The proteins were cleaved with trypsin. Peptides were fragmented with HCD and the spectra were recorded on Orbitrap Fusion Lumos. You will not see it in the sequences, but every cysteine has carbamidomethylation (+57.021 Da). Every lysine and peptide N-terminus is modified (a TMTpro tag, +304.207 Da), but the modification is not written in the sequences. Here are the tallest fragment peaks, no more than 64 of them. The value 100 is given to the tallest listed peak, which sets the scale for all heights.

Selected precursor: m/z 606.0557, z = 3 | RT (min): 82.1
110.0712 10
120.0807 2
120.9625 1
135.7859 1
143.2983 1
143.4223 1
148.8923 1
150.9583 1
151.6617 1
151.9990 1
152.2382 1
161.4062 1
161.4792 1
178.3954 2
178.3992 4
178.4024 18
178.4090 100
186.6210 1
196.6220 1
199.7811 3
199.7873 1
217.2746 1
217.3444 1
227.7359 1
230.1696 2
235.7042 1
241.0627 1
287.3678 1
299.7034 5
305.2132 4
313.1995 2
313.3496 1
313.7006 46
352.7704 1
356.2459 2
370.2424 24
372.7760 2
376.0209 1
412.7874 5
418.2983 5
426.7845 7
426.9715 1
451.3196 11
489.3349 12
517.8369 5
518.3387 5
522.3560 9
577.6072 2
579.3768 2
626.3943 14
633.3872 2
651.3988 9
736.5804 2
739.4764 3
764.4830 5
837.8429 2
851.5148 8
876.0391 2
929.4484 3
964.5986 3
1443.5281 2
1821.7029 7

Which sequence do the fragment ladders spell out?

From precursor m/z 606.0557 and charge 3+, the neutral mass comes to 1815.145 Da.

The y series is read from the C-terminus and starts from water plus a proton (19.018):
y1 451.3196: +432.3018 = K(+304.21)
y2 522.3560: +71.0364 = A
y3 651.3988: +129.0428 = E
y4 764.4830: +113.0842 = L/I
y5 851.5148: +87.0318 = S
y6 964.5986: +113.0838 = L/I
Delta (MH+ - last y): 851.55 = a gap that fits D + K(+304.21), after taking off the terminal +304.21 (order open)

b ions read from the N-terminal end; the starting point is a proton (1.007):
b1 418.2983: +417.2910 = L/I with the terminal +304.21
b2 489.3349: +71.0366 = A
b3 626.3943: +137.0594 = H
b4 739.4764: +113.0821 = L/I

The complement of y 964.5986 lies 113.08 from b 739.4764: L/I

The peptide that matches is LAHLILSLEAK, with a calculated mass of 1815.148 Da. Note that the steps do not separate L from I.

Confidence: secure
Interpreted peaks: 110.0712 (H immonium), 305.2132 (intact tag), 313.7006 (b3 2+), 370.2424 (b4 2+), 418.2983 (b1), 426.7845 (b5 2+), 451.3196 (y1), 489.3349 (b2), 517.8369 (b7-H2O 2+), 518.3387 (b7-H2O 2+ 13C), 522.3560 (y2), 626.3943 (b3), 633.3872 (y3-H2O), 651.3988 (y3), 739.4764 (b4), 764.4830 (y4), 851.5148 (y5), 964.5986 (y6)